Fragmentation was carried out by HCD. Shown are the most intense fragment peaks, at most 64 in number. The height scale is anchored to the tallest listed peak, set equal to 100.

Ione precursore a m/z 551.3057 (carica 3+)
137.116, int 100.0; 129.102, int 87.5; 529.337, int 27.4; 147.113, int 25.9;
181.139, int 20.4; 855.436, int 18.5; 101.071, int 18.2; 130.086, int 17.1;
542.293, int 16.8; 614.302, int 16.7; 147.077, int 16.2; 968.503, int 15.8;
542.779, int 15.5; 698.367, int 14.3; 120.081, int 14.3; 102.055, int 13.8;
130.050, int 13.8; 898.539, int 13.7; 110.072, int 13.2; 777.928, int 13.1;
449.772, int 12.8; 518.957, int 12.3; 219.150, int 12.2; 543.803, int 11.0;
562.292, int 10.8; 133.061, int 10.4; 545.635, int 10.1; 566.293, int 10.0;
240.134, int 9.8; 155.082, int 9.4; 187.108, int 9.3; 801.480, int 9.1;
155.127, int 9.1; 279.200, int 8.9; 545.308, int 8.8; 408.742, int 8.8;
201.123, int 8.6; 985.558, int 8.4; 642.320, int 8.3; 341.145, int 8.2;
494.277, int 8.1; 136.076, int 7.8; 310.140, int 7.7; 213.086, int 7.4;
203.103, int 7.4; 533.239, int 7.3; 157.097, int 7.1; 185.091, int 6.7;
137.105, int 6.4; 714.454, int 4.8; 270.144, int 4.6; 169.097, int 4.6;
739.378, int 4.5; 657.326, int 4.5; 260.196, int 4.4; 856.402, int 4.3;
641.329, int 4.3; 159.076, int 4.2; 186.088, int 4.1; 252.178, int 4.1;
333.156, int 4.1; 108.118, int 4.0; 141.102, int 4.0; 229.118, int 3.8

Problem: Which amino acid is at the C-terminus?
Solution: Lysine (K).

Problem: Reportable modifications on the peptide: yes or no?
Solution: No modifications to list.

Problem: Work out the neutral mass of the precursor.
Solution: 1650.895 Da; that is (m/z − 1.00728) times 3.

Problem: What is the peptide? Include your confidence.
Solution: PPDQKTSPSGKPATLK
Confidence: 99%

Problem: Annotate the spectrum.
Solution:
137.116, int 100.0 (?); 129.102, int 87.5 (y1-H2O); 529.337, int 27.4 (y5); 147.113, int 25.9 (y1);
181.139, int 20.4 (?); 855.436, int 18.5 (?); 101.071, int 18.2 (imm Q); 130.086, int 17.1 (y1-NH3);
542.293, int 16.8 (?); 614.302, int 16.7 (?); 147.077, int 16.2 (?); 968.503, int 15.8 (?);
542.779, int 15.5 (?); 698.367, int 14.3 (?); 120.081, int 14.3 (?); 102.055, int 13.8 (?);
130.050, int 13.8 (?); 898.539, int 13.7 (y9); 110.072, int 13.2 (?); 777.928, int 13.1 (y15^2);
449.772, int 12.8 (y9^2); 518.957, int 12.3 (y15^3); 219.150, int 12.2 (?); 543.803, int 11.0 (y11^2);
562.292, int 10.8 (b11^2); 133.061, int 10.4 (?); 545.635, int 10.1 (p-NH3^3); 566.293, int 10.0 (b5);
240.134, int 9.8 (?); 155.082, int 9.4 (?); 187.108, int 9.3 (?); 801.480, int 9.1 (y8);
155.127, int 9.1 (?); 279.200, int 8.9 (?); 545.308, int 8.8 (p-H2O^3); 408.742, int 8.8 (?);
201.123, int 8.6 (?); 985.558, int 8.4 (y10); 642.320, int 8.3 (?); 341.145, int 8.2 (internal PDQ);
494.277, int 8.1 (?); 136.076, int 7.8 (?); 310.140, int 7.7 (b3); 213.086, int 7.4 (?);
203.103, int 7.4 (?); 533.239, int 7.3 (?); 157.097, int 7.1 (?); 185.091, int 6.7 (?);
137.105, int 6.4 (?); 714.454, int 4.8 (y7); 270.144, int 4.6 (internal PAT); 169.097, int 4.6 (?);
739.378, int 4.5 (?); 657.326, int 4.5 (?); 260.196, int 4.4 (y2); 856.402, int 4.3 (?);
641.329, int 4.3 (?); 159.076, int 4.2 (?); 186.088, int 4.1 (?); 252.178, int 4.1 (?);
333.156, int 4.1 (?); 108.118, int 4.0 (?); 141.102, int 4.0 (?); 229.118, int 3.8 (?)